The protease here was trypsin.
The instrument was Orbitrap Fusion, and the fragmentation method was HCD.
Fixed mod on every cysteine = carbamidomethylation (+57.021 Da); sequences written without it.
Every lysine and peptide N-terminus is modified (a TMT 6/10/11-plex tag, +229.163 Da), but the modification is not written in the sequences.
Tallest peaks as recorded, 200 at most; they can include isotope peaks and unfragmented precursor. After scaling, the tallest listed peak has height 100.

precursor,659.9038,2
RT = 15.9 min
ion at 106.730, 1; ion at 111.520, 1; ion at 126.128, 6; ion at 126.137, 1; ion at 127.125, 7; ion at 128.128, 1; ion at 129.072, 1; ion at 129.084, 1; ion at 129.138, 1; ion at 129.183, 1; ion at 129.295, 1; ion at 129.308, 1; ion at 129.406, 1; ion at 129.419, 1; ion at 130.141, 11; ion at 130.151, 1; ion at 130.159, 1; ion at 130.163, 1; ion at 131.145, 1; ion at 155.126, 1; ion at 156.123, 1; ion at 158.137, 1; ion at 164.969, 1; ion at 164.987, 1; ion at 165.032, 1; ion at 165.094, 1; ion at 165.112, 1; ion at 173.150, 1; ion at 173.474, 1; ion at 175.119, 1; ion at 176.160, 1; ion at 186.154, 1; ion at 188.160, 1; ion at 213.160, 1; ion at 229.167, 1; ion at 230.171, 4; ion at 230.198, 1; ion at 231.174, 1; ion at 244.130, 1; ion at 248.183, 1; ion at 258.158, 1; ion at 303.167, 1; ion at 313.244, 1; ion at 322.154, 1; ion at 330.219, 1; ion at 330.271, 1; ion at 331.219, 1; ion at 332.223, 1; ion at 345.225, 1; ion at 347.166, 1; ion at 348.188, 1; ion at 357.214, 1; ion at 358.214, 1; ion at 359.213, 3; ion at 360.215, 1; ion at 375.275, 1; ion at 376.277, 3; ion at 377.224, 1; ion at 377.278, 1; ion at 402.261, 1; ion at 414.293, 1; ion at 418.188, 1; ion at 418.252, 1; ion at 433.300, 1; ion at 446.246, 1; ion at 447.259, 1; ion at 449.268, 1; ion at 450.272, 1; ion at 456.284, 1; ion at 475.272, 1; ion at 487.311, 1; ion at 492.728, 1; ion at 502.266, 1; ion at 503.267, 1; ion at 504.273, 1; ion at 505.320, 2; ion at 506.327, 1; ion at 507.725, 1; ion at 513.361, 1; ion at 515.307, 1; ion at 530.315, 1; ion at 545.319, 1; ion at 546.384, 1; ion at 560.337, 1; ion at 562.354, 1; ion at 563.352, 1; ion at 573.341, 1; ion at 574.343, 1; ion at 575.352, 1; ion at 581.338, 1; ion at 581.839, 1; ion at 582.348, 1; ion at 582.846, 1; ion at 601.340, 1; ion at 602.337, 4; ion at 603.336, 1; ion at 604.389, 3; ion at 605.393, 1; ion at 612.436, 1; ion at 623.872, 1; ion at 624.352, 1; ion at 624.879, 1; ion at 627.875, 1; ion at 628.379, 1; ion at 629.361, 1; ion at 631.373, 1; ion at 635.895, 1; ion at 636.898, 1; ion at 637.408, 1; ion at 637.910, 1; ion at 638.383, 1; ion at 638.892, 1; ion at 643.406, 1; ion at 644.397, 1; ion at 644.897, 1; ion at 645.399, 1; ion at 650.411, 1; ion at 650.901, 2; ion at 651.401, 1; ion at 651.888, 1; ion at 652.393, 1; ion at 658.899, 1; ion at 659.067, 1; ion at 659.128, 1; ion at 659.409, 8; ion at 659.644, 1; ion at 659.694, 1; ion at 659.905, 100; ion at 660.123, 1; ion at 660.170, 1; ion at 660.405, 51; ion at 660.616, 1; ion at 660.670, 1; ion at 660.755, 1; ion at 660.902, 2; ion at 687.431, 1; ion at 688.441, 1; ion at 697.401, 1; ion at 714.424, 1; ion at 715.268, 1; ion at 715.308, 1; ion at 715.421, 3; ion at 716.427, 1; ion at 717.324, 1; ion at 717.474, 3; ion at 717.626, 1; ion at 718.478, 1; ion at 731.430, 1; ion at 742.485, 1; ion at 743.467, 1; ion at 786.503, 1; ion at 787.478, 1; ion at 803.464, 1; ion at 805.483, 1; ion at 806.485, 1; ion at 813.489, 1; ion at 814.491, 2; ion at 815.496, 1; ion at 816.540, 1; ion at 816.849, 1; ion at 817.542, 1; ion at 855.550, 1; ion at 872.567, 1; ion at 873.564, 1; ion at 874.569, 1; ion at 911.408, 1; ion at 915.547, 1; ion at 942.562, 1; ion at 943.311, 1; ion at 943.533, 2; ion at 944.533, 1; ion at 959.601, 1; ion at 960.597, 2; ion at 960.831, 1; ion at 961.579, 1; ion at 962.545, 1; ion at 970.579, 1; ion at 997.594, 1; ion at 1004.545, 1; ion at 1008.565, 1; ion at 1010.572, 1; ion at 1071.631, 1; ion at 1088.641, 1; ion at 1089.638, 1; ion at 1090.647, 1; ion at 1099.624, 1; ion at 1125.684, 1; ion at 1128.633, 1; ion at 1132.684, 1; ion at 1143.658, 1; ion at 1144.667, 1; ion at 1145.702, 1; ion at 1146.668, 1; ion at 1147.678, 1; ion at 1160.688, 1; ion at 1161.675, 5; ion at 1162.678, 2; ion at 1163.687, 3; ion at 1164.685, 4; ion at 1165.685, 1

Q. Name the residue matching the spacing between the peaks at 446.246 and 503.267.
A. Gap 57.021: glycine (G), residue mass 57.021.

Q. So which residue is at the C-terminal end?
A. Lysine, i.e. K.

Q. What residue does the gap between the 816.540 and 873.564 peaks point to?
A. The residue mass of glycine (G) is 57.021, which matches the gap of 57.024.

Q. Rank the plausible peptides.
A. ESGVIVEK
Assignment confidence: 99%

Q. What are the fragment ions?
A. y(1) 376.277, y(2) 505.320, y(3) 604.389, y(4) 717.474, y(5) 816.540, y(6) 873.564, y(7) 960.597, b(1) 359.213, b(2) 446.246, b(3) 503.267, b(4) 602.337, b(5) 715.421, b(6) 814.491, b(7) 943.533, y(2)-H2O 487.311, y(6)-H2O 855.550, a(1) 331.219, a(2) 418.252, a(3) 475.272, a(4) 574.343, a(5) 687.431, parent-H2O++ 650.901, parent++ 659.905, internal VI 213.160, internal SGV 244.130, internal SGVI 357.214, cleaved tag 230.171, reporter ion 126.128, reporter ion 127.125, reporter ion 128.128, reporter ion 129.138, reporter ion 130.141, reporter ion 131.145, cleaved tag isotope 231.174, a(1) isotope 332.223, b(1) isotope 360.215, y(1) isotope 377.278, b(3) isotope 504.273, y(2) isotope 506.327, b(4) isotope 603.336, y(3) isotope 605.393, parent-H2O++ isotope 651.401, parent++ isotope 660.405, a(5) isotope 688.441, b(5) isotope 716.427, y(4) isotope 718.478, b(6) isotope 815.496, y(5) isotope 817.542, y(6) isotope 874.569, b(7) isotope 944.533

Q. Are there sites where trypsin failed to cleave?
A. No.

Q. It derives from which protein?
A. ATP synthase subunit beta, chloroplastic (atpB, P06541), residues 208 to 215 (other genes whose proteins hold it: 7).